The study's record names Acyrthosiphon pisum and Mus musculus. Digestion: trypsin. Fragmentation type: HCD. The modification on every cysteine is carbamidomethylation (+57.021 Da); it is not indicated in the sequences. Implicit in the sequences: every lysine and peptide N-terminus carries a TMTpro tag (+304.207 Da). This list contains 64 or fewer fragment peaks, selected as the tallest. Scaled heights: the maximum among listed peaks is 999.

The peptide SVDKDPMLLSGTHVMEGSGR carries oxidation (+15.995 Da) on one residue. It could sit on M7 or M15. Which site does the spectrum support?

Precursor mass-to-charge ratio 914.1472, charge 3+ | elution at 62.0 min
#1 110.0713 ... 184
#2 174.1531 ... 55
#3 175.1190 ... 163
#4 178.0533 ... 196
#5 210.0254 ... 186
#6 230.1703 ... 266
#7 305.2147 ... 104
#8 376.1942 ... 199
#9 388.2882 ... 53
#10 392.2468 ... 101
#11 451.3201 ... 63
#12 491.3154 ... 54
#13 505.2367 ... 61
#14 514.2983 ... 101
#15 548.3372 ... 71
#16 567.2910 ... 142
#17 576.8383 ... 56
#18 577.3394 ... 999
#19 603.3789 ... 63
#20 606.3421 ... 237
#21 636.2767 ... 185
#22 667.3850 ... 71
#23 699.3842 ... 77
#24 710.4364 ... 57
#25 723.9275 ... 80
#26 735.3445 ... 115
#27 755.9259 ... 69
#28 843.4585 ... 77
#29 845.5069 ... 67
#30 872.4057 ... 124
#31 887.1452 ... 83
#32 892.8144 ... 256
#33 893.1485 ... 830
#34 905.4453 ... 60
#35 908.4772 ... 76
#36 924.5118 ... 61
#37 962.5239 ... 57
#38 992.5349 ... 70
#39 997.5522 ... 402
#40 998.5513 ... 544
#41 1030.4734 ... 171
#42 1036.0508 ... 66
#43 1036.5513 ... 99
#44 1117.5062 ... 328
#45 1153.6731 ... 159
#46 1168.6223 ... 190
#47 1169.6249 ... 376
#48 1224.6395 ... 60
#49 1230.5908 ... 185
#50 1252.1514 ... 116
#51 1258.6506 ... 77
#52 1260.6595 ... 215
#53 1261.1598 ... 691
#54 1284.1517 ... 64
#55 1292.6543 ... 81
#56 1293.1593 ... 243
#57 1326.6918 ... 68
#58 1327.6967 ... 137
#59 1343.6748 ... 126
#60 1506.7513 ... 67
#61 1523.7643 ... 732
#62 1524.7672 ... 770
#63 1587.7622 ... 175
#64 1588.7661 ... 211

M7 accounts for y6+ at 636.2767, y11+ at 1117.5062 and y12+ at 1230.5908, which M15 cannot do. The site is M7, that is, SVDKDPM(+15.99)LLSGTHVMEGSGR.

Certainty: near certain
Peak assignments: 110.0713 = imm. H, 175.1190 = y1+, 305.2147 = whole tag, 376.1942 = y4+, 392.2468 = b1+, 491.3154 = b2+, 505.2367 = y5+, 577.3394 = b5++, 606.3421 = b3+, 636.2767 = y6+, 699.3842 = b7++, 735.3445 = y7+, 755.9259 = b8++, 872.4057 = y8+, 892.8144 = parent-CH4SO+++, 908.4772 = parent-NH3+++, 1030.4734 = y10+, 1117.5062 = y11+, 1153.6731 = b5+, 1230.5908 = y12+, 1343.6748 = y13+, 1523.7643 = y15-CH4SO+, 1524.7672 = y15-CH4SO+ M+1, 1587.7622 = y15+, 1588.7661 = y15+ M+1